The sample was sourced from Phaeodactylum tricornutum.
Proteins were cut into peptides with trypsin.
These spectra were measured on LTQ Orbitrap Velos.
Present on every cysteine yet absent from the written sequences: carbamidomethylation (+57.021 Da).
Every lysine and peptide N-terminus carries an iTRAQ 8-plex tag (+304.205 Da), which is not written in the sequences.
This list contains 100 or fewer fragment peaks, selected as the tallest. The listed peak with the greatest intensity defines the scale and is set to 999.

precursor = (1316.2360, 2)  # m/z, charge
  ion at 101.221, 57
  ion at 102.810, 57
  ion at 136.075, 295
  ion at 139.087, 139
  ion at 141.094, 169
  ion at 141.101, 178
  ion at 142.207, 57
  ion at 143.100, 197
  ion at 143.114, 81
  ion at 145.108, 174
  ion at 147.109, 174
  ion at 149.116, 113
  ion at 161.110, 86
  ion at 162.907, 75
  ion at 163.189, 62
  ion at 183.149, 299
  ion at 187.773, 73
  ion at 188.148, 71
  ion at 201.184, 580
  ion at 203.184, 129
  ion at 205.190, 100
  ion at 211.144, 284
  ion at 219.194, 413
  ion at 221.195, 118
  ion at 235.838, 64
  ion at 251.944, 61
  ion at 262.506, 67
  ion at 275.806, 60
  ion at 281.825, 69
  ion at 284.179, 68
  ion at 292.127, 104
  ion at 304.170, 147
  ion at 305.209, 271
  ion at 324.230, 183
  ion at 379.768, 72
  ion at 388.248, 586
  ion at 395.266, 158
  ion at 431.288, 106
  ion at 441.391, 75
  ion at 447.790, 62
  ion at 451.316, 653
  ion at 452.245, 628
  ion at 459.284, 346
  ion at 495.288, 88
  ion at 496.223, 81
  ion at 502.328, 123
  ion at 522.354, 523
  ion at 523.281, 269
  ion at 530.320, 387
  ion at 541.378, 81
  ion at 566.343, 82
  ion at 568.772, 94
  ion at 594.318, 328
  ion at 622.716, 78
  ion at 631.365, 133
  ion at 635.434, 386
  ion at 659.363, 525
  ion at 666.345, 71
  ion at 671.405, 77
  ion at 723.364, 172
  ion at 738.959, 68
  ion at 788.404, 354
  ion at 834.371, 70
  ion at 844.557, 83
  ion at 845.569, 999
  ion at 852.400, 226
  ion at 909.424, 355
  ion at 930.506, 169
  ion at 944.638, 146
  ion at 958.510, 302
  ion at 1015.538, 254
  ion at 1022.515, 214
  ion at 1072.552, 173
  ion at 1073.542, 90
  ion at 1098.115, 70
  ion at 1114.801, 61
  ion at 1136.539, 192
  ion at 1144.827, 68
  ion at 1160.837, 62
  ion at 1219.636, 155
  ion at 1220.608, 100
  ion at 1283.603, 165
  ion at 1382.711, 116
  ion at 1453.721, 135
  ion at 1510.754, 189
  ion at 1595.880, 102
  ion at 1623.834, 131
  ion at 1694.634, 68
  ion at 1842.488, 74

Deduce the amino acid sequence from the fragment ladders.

Given a precursor m/z of 1316.2360 and a charge of 2+, the neutral mass equals 2630.457 Da.

Reading the y ions from the C-terminus, with water plus a proton (19.018) as the start:
y1 451.316: +432.298 = K(+304.21)
y2 522.354: +71.038 = A
y3 635.434: +113.080 = L/I
y5 845.569: +210.135 = a gap, perhaps L/I + P
y6 944.638: +99.069 = V
Gap from the last y ion to MH+: 1686.83 = a gap, left open

Here is the b series, read from the N-terminus and starting from a proton (1.007):
b1 452.245: +451.238 = M(+15.99) with the terminal +304.21
b2 523.281: +71.036 = A
b3 594.318: +71.037 = A
b4 723.364: +129.046 = possibly E
b5 852.400: +129.036 = E
b6 909.424: +57.024 = G
b7 1022.515: +113.091 = L/I
b? 1136.539: +114.024 = possibly N, or G + G
b? 1283.603: +147.064 = F

From b 1283.603, y 944.638 and the neutral mass: 404.23 = a gap, left open

Partial sequence: M[Oxidation]AA[gap 129.046]EGL[gap 114.024]F[gap 404.23]V[gap 210.135]LAK. L = Leu or Ile.

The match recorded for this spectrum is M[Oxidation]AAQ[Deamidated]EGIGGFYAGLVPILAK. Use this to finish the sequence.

- Q[Deamidated]: calculated 129.043, observed 129.046
- GG: calculated 114.043, observed 114.024
- YAGL: calculated 404.206, observed 404.23
- PI: calculated 210.137, observed 210.135
Peptide mass: 2630.460 Da (calculated).

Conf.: confident, 99%
Assigned peaks:
136.075,imm(Y)
292.127,int. YAG
305.209,whole tag
451.316,y1
452.245,b1
459.284,b2-CH4SO
495.288,a2
522.354,y2
523.281,b2
530.320,b3-CH4SO
594.318,b3
635.434,y3
659.363,b4-CH4SO
723.364,b4
788.404,b5-CH4SO
845.569,y5
852.400,b5
909.424,b6
944.638,y6
958.510,b7-CH4SO
1022.515,b7
1072.552,b9-CH4SO
1136.539,b9
1283.603,b10
1453.721,b12-CH4SO